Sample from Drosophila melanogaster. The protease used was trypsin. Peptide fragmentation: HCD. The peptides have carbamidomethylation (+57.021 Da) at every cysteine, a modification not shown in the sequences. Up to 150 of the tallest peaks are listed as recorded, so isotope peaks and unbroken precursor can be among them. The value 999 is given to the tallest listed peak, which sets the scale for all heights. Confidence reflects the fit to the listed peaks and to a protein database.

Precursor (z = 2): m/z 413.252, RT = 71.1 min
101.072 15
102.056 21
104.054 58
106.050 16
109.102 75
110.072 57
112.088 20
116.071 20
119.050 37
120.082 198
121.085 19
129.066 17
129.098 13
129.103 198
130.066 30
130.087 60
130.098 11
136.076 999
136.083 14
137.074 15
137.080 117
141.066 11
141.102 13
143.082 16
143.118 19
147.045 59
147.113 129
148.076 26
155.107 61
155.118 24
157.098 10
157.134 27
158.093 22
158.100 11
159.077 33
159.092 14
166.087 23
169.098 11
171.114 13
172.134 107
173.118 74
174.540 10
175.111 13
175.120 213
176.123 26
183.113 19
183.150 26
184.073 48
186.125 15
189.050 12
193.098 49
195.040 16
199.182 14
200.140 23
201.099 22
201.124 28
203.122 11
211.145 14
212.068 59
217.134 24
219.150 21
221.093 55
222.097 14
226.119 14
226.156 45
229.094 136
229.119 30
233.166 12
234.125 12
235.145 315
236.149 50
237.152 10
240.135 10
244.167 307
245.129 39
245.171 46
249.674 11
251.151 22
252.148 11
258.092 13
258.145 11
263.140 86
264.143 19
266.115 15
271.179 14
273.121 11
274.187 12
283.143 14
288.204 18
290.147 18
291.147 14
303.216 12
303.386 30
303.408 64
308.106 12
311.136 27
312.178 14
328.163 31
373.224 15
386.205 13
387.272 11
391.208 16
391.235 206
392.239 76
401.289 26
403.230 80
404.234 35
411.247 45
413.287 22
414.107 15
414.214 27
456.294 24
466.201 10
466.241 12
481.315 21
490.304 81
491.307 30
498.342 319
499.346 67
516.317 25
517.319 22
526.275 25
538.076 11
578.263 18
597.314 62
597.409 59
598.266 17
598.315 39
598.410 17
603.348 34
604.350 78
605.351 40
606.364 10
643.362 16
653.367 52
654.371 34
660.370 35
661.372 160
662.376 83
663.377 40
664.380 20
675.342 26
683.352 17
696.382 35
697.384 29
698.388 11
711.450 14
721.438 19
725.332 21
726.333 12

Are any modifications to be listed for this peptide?
Nope.

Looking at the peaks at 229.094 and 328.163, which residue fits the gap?
For a gap of 99.069, the match is valine (V), with residue mass 99.068.

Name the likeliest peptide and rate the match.
NNVPLIR [high, 99%]

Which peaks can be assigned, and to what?
112.088: Imm-R-NH3 | 158.093: y1-NH3 | 175.120: y1 | 176.123: y1 iso1 | 201.099: a2 | 212.068: b2-NH3 | 229.094: b2 | 249.674: y4^2+ | 271.179: y2-NH3 | 288.204: y2 | 311.136: b3-NH3 | 328.163: b3 | 401.289: y3 | 481.315: y4-NH3 | 498.342: y4 | 499.346: y4 iso1 | 597.409: y5 | 598.410: y5 iso1 | 711.450: y6
Another precursor seems to contribute: YVGSMVADVHR (3+), giving 263.140: b2 | 312.178: y2 | 411.247: y3 | 526.275: y4 | 597.314: y5 | 696.382: y6